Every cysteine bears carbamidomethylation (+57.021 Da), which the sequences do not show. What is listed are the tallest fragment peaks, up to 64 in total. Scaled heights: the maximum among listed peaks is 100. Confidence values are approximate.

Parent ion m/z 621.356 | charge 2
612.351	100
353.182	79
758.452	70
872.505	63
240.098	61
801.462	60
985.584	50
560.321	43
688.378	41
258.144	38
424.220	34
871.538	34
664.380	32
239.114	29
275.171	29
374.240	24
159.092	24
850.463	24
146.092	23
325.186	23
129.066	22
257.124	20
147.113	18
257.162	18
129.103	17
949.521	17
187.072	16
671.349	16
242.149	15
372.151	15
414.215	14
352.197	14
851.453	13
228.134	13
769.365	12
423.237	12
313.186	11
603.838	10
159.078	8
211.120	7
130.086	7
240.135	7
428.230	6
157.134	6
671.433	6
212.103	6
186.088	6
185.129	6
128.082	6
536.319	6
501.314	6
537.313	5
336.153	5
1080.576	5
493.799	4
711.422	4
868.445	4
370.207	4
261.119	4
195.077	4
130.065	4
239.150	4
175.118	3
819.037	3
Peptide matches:
1. QQLALQWVQK [confident]
Modified residues: none
Elemental formula: C57H92N16O15
Intensity explained: 74%
Bonds covered: 8 of 9
Taxon: Homo sapiens
Stretches of unproven order: none
Peaks accounted for:
612.351,p-H2O 2+
353.182,b3-NH3
872.505,y7
240.098,b2-NH3
801.462,y6
985.584,y8
560.321,y4
688.378,y5
258.144,y2-NH3
424.220,b4-NH3
664.380,b6-H2O
239.114,b2-H2O
275.171,y2
374.240,y3
159.092,immonium W
850.463,b7-H2O
257.124,b2
147.113,y1
257.162,y2-H2O
129.103,y1-H2O
949.521,b8-H2O
671.349,y5-NH3
242.149,QL internal
414.215,QWV internal
352.197,b3-H2O
228.134,VQ internal
423.237,b4-H2O
313.186,QLA internal
130.086,y1-NH3
428.230,LQW internal
157.134,LA-CO internal
185.129,LA internal
536.319,b5-H2O
370.207,b3

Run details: Sample from Homo sapiens. Spectra were acquired by HCD fragmentation.